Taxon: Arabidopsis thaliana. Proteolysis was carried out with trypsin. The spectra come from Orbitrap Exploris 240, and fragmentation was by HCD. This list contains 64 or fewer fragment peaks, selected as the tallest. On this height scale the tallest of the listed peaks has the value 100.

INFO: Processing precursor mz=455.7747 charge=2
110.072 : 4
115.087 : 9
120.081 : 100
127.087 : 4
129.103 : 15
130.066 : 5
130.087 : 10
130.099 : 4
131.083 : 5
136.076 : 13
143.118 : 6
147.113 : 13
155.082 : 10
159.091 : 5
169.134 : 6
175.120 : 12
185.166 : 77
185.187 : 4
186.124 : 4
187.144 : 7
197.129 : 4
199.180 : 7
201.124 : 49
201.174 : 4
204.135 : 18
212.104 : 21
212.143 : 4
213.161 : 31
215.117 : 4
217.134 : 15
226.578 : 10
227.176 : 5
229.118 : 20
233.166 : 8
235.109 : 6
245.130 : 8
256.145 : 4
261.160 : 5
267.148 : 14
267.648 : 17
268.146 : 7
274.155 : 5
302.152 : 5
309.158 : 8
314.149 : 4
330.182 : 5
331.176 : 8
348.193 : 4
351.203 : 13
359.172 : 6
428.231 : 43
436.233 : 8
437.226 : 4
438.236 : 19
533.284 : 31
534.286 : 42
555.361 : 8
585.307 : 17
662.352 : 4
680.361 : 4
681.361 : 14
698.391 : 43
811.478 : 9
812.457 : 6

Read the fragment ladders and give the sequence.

Taking the precursor at m/z 455.7747 with its charge of 2+, we get a neutral mass of 909.535 Da.

The y ladder begins at 19.018 (water plus a proton) and is read from the C-terminus:
y1 147.113: +128.095 = K
y2 204.135: +57.022 = G
y3 351.203: +147.068 = F
y4 438.236: +87.033 = S
y5 585.307: +147.071 = F
y6 698.391: +113.084 = L/I
y7 811.478: +113.087 = L/I
Subtract the last y ion from the whole peptide (MH+): 99.06 = V

For the matched peptide, VLLFSFGK, the calculated mass is 909.532 Da. The masses do not tell L from I, so that choice is not read from the ladders.

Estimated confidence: near certain
Peak annotations: 147.113 is y1, 204.135 is y2, 351.203 is y3, 438.236 is y4, 585.307 is y5, 698.391 is y6, 811.478 is y7, 213.161 is b2, 129.103 is y1-H2O, 130.087 is y1-NH3, 186.124 is y2-H2O, 681.361 is y6-NH3, 185.166 is a2, 199.180 is int LL-CO, 227.176 is int LL, 233.166 is int LF-CO, 235.109 is int FS, 261.160 is int LF, 330.182 is int LFS-H2O, 348.193 is int LFS, 120.081 is imm(F)